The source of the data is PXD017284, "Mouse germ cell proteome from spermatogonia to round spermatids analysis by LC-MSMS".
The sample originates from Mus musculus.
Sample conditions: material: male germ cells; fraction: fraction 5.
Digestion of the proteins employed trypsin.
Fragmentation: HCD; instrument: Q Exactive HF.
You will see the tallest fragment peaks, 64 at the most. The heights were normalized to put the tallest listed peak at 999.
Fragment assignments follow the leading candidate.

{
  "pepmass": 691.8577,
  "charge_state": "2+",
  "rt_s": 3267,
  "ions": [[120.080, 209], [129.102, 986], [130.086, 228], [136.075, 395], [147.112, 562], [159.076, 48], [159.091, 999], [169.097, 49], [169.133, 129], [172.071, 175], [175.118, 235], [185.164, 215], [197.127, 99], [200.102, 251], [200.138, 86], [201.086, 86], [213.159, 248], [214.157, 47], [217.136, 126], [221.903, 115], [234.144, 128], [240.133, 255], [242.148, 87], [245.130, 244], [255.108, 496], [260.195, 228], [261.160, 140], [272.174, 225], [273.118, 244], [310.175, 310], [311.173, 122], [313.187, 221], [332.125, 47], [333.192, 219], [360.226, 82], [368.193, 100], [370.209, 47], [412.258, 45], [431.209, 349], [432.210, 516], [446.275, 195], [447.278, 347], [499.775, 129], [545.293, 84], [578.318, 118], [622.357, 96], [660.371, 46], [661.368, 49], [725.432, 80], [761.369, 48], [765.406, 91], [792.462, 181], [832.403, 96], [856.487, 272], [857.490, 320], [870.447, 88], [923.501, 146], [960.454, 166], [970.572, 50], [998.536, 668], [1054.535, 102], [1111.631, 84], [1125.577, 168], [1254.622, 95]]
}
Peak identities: 147.112 [y1 +K]; 310.175 [y2 +Y]; 622.357 [y5 +AQL]; 792.462 [y7 +GL]; 923.501 [y8 +M]; 1054.535 [y9 +M]; 1125.577 [y10 +A]; 1254.622 [y11 +E]; 761.369 [b7]; 832.403 [b8 +A]; 960.454 [b9 +Q]; 129.102 [y1-H2O]; 130.086 [y1-NH3]; 240.133 [b2-H2O]; 311.173 [b3-H2O]; 242.148 [internal-GLA]; 313.187 [internal-LAQ]; 332.125 [internal-EAM]; 370.209 [internal-GLAQ]; 136.075 [imm(Y)]
Putative peptide: KEAMMGLAQLYK (prob. 50%); else KEAMMGLAQIYK (prob. 50%)
Neutral mass: 1381.701 Da